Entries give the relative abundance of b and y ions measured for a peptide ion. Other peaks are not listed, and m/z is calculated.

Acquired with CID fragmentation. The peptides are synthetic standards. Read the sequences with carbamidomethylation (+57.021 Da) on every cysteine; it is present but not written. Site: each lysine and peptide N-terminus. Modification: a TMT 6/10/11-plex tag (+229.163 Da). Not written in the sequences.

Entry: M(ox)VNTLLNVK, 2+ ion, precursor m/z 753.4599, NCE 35
1130.644 73 [b(8)]
1129.714 70 [y(8)]
1031.576 56 [b(7)]
1030.646 61 [y(7)]
917.533 55 [b(6)]
916.603 35 [y(6)]
815.555 41 [y(5)]
804.449 39 [b(5)]
702.471 80 [y(4)]
691.365 24 [b(4)]
590.317 27 [b(3)]
589.387 87 [y(3)]
476.274 32 [b(2)]
475.344 37 [y(2)]
377.206 46 [b(1)]
376.276 100 [y(1)]

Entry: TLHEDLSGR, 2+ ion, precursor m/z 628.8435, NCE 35
1082.568 8 [b(8)]
1025.547 2 [b(7)]
938.514 5 [b(6)]
926.469 15 [y(8)]
825.430 98 [b(5)]
813.385 17 [y(7)]
710.403 18 [b(4)]
676.326 9 [y(6)]
581.361 20 [b(3)]
547.283 23 [y(5)]
541.788 10 [b(8)++]
513.277 8 [b(7)++]
469.761 8 [b(6)++]
463.738 1 [y(8)++]
444.302 13 [b(2)]
432.257 100 [y(4)]
413.219 14 [b(5)++]
407.196 1 [y(7)++]
355.705 3 [b(4)++]
338.667 1 [y(6)++]
331.218 12 [b(1)]
319.172 3 [y(3)]
232.140 2 [y(2)]

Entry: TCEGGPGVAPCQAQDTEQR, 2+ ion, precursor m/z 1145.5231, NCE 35
1987.869 6 [b(17)]
1959.828 3 [y(18)]
1858.826 1 [b(16)]
1799.798 2 [y(17)]
1757.778 28 [b(15)]
1670.755 22 [y(16)]
1642.751 6 [b(14)]
1613.734 8 [y(15)]
1556.712 23 [y(14)]
1514.693 6 [b(13)]
1459.659 4 [y(13)]
1443.656 8 [b(12)]
1402.638 6 [y(12)]
1315.597 3 [b(11)]
1303.570 59 [y(11)]
1232.532 95 [y(10)]
1155.567 1 [b(10)]
1135.480 1 [y(9)]
1058.514 100 [b(9)]
987.477 79 [b(8)]
980.418 2 [y(18)++]
975.449 3 [y(8)]
888.408 28 [b(7)]
847.390 10 [y(7)]
831.387 3 [b(6)]
778.860 2 [y(14)++]
776.353 6 [y(6)]
734.334 27 [b(5)]
677.313 14 [b(4)]
648.295 6 [y(5)]
620.291 20 [b(3)]
533.268 41 [y(4)]
491.249 6 [b(2)]
432.220 1 [y(3)]

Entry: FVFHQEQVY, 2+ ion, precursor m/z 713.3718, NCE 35
1017.536 7 [b(6)]
950.437 1 [y(7)]
888.493 7 [b(5)]
803.368 2 [y(6)]
760.434 11 [b(4)]
666.309 2 [y(5)]
623.375 54 [b(3)]
622.835 91 [b(8)++]
573.301 100 [b(7)++]
509.271 8 [b(6)++]
476.307 2 [b(2)]
475.722 2 [y(7)++]
444.750 7 [b(5)++]
409.208 1 [y(3)]